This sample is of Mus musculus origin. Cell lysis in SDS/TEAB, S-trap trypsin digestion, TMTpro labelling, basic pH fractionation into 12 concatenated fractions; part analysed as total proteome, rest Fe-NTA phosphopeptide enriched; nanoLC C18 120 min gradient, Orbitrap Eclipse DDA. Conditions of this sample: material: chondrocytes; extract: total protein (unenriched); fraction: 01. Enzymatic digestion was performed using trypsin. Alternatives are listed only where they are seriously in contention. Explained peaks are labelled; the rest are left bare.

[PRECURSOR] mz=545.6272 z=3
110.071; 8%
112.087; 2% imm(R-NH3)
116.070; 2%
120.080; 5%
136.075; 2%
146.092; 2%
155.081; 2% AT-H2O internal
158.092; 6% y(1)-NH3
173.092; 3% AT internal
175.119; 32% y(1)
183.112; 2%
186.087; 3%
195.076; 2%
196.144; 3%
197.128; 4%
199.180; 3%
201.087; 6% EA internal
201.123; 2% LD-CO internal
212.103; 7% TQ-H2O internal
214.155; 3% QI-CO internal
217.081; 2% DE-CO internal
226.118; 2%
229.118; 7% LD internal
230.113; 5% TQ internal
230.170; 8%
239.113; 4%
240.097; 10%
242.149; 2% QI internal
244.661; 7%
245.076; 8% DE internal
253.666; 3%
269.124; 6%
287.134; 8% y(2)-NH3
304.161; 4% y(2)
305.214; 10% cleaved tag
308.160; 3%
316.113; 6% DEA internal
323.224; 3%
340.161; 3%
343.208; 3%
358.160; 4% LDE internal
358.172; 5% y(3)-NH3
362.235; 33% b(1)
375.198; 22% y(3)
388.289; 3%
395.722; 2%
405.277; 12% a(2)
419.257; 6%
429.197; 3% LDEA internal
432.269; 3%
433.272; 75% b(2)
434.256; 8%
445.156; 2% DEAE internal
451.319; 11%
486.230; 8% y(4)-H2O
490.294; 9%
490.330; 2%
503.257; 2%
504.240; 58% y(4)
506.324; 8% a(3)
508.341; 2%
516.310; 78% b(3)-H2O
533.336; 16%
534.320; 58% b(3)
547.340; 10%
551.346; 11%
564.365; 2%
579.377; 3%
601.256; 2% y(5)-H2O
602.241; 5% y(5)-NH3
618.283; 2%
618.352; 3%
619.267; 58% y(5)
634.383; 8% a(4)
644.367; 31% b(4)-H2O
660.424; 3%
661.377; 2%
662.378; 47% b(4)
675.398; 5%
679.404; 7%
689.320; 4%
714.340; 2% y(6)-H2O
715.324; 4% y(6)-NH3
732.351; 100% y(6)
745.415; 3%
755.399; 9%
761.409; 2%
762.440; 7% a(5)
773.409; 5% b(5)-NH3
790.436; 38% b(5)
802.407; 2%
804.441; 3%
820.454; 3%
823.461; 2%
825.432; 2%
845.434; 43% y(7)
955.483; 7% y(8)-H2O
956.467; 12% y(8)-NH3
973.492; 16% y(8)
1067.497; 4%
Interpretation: (+304.21)-GATQQILDEAER
Probability: 99%
Also possible: nothing close
PTMs: a TMTpro tag on the N-terminus
Matched intensity: 79%
Bonds covered: 11 of 11
From protein: T-complex protein 1 subunit beta (Cct2, P80314)
Position in protein: 377-388
Protein's organism: Mus musculus
Residues whose order the peaks leave open: none